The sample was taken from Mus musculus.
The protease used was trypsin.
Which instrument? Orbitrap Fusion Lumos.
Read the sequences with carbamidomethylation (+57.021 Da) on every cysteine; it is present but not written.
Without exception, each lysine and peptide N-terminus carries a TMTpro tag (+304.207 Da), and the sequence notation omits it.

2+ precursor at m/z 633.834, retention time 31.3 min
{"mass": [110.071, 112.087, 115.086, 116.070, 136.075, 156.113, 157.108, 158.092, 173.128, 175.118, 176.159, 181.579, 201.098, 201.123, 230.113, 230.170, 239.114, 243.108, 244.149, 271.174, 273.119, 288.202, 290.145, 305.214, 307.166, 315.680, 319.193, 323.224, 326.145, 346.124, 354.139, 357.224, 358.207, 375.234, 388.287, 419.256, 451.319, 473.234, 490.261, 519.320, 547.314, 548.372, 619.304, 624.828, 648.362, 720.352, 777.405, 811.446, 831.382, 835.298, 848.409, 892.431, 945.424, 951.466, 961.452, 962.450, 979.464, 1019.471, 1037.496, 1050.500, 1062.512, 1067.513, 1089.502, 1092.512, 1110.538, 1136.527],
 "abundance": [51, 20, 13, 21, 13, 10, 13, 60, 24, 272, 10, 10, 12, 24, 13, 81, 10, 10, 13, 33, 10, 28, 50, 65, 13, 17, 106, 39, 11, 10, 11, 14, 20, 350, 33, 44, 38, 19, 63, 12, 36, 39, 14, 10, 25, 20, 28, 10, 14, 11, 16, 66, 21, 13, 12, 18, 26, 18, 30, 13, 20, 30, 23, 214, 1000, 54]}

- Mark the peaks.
  175.118 y1 +R, 288.202 y2 +L, 375.234 y3 +S, 490.261 y4 +D, 619.304 y5 +E, 720.352 y6 +T, 848.409 y7 +Q, 419.256 b1 +N, 547.314 b2 +Q, 648.362 b3 +T, 777.405 b4 +E, 892.431 b5 +D, 979.464 b6 +S, 157.108 y1-18, 158.092 y1-17, 271.174 y2-17, 357.224 y3-18, 358.207 y3-17, 473.234 y4-17, 831.382 y7-17, 961.452 b6-18, 519.320 a2, 951.466 a6, 624.828 precursor-18^2+, 346.124 internal-TED, 112.087 imm R-17, 305.214 whole tag

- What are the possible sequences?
  1) NQTEDSLR | 0.99

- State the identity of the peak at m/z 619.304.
  m/z 619.304: y5, the last 5 residues (EDSLR), charge 1+.

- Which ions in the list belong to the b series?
  b1, b2, b3, b4, b5 and b6.